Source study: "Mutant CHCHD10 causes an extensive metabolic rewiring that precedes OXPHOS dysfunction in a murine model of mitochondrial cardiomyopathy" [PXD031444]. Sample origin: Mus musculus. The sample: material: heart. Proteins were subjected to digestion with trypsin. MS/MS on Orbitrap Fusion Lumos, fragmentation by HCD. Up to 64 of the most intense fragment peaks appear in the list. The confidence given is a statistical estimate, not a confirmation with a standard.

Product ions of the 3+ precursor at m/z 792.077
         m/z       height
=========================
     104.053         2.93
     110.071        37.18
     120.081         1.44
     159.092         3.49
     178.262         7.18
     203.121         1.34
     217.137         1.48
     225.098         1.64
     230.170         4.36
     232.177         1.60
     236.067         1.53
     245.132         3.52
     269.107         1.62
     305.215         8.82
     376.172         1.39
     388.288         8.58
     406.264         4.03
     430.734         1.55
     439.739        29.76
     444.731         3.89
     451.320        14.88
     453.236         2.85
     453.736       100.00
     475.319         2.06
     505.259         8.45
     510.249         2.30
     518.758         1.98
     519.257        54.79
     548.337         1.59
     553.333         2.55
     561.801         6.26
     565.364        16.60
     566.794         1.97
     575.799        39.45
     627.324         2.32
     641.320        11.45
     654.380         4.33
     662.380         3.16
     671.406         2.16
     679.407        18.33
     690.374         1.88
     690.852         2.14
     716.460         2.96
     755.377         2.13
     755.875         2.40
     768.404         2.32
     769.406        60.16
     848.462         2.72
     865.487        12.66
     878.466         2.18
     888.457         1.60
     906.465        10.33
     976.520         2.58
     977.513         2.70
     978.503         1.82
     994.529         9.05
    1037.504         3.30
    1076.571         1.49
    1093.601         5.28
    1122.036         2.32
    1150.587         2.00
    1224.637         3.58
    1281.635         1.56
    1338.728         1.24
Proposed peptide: [TMTpro]-TFTDHMLMVEWNNK[TMTpro] (0.99)
Calculated monoisotopic mass: 2373.2107 Da
Explained intensity: 83%
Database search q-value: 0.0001
Fragment ions:
  104.053 M immonium
  110.071 H immonium
  120.081 F immonium
  159.092 W immonium
  217.137 ML-CO internal
  245.132 ML internal
  269.107 HM internal
  305.215 cleaved tag
  376.172 MLM internal
  406.264 b1+
  444.731 b5-H2O++
  451.320 y1+
  453.736 b5++
  510.249 b6-H2O++
  519.257 b6++
  548.337 y2-NH3+
  553.333 b2+
  565.364 y2+
  566.794 b7-H2O++
  575.799 b7++
  641.320 b8++
  654.380 b3+
  662.380 y3-NH3+
  679.407 y3+
  690.852 b9++
  755.377 b10++
  755.875 b10++ isotope
  769.406 b4+
  848.462 y4-NH3+
  865.487 y4+
  878.466 a5+
  888.457 b5-H2O+
  906.465 b5+
  976.520 y5-H2O+
  994.529 y5+
  1037.504 b6+
  1076.571 y6-NH3+
  1093.601 y6+
  1150.587 b7+
  1224.637 y7+
  1281.635 b8+